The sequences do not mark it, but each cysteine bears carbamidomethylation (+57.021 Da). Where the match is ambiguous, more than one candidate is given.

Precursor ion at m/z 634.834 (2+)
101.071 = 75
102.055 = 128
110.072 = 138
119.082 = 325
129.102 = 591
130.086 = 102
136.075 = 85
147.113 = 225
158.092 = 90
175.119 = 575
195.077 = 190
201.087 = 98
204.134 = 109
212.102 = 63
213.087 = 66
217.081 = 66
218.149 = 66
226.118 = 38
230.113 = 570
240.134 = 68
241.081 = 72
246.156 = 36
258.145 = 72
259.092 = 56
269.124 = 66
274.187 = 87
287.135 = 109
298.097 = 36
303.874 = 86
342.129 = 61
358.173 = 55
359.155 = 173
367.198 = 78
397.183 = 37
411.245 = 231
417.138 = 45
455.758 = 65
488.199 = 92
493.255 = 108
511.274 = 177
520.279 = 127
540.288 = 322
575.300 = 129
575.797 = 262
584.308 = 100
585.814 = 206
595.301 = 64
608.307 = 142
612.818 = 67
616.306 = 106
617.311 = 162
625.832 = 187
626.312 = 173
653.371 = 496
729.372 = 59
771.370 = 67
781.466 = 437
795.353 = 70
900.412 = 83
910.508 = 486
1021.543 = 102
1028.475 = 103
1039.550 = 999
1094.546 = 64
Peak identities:
175.119 y1 +R
274.187 y2 +V
411.245 y3 +H
540.288 y4 +E
653.371 y5 +L
781.466 y6 +K
910.508 y7 +E
455.758 y7(2+)
1039.550 y8 +E
520.279 y8(2+)
584.308 y9(2+) +Q
230.113 b2 +TQ
359.155 b3 +E
488.199 b4 +E
729.372 b6 +KL
1094.546 b9 +EHV
158.092 y1-NH3
1021.543 y8-H2O
511.274 y8-H2O(2+)
575.300 y9-H2O(2+)
575.797 y9-NH3(2+)
212.102 b2-H2O
213.087 b2-NH3
342.129 b3-NH3
625.832 precursor-H2O(2+)
240.134 int(EK-H2O)
241.081 int(EE-H2O)
258.145 int(EK)
259.092 int(EE)
101.071 Q immonium
102.055 E immonium
110.072 H immonium
Best candidate: TQEEKLEHVR
Posterior probability: 99%
Modified residues: none
Monoisotopic mass: 1267.6521 Da
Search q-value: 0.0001
From protein: Tripartite motif-containing protein 55 (TRIM55, Q9BYV6)
Protein positions: 236-245
Protein's organism: Homo sapiens
Neutral mass: 1267.653 Da

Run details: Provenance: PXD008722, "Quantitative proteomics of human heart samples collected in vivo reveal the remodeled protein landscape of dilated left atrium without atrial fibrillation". Organism(s): Homo sapiens. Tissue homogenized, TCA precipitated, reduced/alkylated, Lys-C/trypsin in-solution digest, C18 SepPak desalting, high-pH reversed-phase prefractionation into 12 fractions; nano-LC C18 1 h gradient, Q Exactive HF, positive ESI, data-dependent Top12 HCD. Sample conditions: material: right atrium biopsy; clinical group: mitral valve regurgitation; fraction: 5. Proteolysis: trypsin. MS2 fragmentation method: HCD.